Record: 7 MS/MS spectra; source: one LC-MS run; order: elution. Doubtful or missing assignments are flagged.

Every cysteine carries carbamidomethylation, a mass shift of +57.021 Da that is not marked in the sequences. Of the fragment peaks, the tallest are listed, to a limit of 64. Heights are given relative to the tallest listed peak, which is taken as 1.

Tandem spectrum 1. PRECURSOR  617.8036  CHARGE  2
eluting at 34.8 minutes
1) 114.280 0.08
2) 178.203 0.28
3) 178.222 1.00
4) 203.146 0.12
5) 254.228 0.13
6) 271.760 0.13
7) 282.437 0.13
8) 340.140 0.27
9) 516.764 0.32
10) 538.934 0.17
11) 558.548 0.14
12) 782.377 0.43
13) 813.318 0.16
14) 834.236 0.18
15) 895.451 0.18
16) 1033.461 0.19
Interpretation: MAHISK(+114.04)YDR
Chance of being right: 90%
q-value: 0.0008; Species: Homo sapiens
Labelled peaks:
ion	m/z
y_5	782.377
y_6 +I	895.451
y_7++ +H	516.764
b_3 +MAH	340.140

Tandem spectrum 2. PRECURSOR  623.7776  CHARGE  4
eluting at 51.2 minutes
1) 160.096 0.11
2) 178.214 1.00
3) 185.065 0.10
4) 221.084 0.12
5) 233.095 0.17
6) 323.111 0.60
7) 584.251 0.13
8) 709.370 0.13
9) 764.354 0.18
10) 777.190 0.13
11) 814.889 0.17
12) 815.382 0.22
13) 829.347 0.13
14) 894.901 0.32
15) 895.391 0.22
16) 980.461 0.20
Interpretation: MEWSGICTTQQVK(+114.04)HNNECR
Chance of being right: 60%
Labelled peaks:
ion	m/z
y_6	829.347
y_11++	764.354
y_12++ +T	814.889
y_13++ +C	894.901
a_2	233.095

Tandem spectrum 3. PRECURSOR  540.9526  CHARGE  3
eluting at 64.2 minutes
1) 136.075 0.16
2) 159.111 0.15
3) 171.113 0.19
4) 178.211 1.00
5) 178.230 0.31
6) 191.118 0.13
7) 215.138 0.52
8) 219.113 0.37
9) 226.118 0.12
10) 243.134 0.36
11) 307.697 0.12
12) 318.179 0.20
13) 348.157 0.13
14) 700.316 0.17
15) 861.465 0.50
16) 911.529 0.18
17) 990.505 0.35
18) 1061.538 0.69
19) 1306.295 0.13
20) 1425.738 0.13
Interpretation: IEFAVAEGAK(+114.04)NVMK
Chance of being right: 65%
Other candidates: IEFAVAEGAKNVMK(+114.04) - 20%
The peaks do not settle the modification site.
Species: Homo sapiens
Labelled peaks, assuming the first:
ion	m/z
y_7	861.465
y_8 +E	990.505
y_9 +A	1061.538
b_2 +IE	243.134
a_2	215.138
AV internal	171.113
FA-CO internal	191.118
FA internal	219.113
FAV internal	318.179
EFA internal	348.157

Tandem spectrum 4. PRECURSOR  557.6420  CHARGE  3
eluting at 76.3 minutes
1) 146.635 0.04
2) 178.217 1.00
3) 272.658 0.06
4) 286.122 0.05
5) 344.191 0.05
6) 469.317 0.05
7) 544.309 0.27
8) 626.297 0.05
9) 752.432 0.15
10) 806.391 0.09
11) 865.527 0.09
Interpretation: LK(+114.04)IPEGLFDPSNVK
Chance of being right: 90%
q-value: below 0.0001; Species: Homo sapiens
Labelled peaks:
ion	m/z
y_5	544.309
y_5++	272.658
y_7 +FD	806.391
b_3 +LK(+114.04)I	469.317
b_6 +PEG	752.432
b_7 +L	865.527

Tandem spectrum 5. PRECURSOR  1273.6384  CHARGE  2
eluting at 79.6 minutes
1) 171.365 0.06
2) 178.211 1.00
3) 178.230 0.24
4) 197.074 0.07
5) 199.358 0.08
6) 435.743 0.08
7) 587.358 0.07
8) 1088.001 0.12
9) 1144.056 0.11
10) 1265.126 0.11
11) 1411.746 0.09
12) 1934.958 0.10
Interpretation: ALK(+114.04)GQFNFDHPDAFDNELILK
Chance of being right: 45%
Other candidates: ALKGQFNFDHPDAFDNELILK(+114.04) - 15%
The peaks do not settle the modification site.
Labelled peaks, assuming the first:
ion	m/z
y_12	1411.746
y_16	1934.958
b_19++	1144.056
precursor-NH3++	1265.126

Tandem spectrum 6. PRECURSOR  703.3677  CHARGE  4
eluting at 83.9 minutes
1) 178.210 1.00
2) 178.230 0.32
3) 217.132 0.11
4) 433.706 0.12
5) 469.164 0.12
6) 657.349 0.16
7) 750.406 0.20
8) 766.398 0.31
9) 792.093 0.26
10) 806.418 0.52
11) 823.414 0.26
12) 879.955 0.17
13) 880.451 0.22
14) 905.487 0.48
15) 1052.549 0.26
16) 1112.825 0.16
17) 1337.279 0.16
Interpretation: K(+114.04)QKVEGTEPTTAFNLFVGNLNFNK
Chance of being right: 55%
Other candidates: KQK(+114.04)VEGTEPTTAFNLFVGNLNFNK - 35%
The peaks do not settle the modification site.
Species: Homo sapiens
Labelled peaks, assuming the first:
ion	m/z
y_7	806.418
y_8 +V	905.487
y_9 +F	1052.549
b_11++	657.349
b_13++ +AF	766.398
b_14++ +N	823.414
b_15++ +L	879.955
b_15++ M+1	880.451

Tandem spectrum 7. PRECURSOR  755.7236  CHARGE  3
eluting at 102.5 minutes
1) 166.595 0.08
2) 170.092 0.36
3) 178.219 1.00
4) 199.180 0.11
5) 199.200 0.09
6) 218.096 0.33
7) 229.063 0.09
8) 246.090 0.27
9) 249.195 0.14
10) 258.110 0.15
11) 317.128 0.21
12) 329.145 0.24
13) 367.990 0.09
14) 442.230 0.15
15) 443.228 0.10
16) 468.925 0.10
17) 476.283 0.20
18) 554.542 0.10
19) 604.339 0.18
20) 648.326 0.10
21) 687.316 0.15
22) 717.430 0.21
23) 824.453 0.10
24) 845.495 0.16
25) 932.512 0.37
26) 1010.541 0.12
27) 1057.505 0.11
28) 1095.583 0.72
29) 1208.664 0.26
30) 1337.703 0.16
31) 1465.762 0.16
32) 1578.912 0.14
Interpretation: NMAEQIIQEIYSQIQSK(+114.04)K
Chance of being right: 98%
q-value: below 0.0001; Species: Homo sapiens
Labelled peaks:
ion	m/z
y_3 +SK(+114.04)K	476.283
y_4 +Q	604.339
y_5 +I	717.430
y_6 +Q	845.495
y_7 +S	932.512
y_8 +Y	1095.583
y_9 +I	1208.664
y_10 +E	1337.703
y_11 +Q	1465.762
y_16++	1010.541
b_2 +NM	246.090
b_3 +A	317.128
b_6 +EQI	687.316
b_9 +IQE	1057.505
b_2-NH3	229.063
a_2	218.096
EQ internal	258.110
AEQ internal	329.145
AEQI internal	442.230

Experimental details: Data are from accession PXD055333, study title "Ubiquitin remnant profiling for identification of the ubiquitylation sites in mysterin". Sampled organism(s): Homo sapiens. Experimental condition: strain: HEK293T; material: cells; genotype: mysterin RZ finger mutant (H4509A) overexpression; extract: K-ε-GG ubiquitin remnant peptide enrichment. Protein cleavage by trypsin. Acquisition details: instrument Orbitrap Fusion Lumos, fragmentation HCD.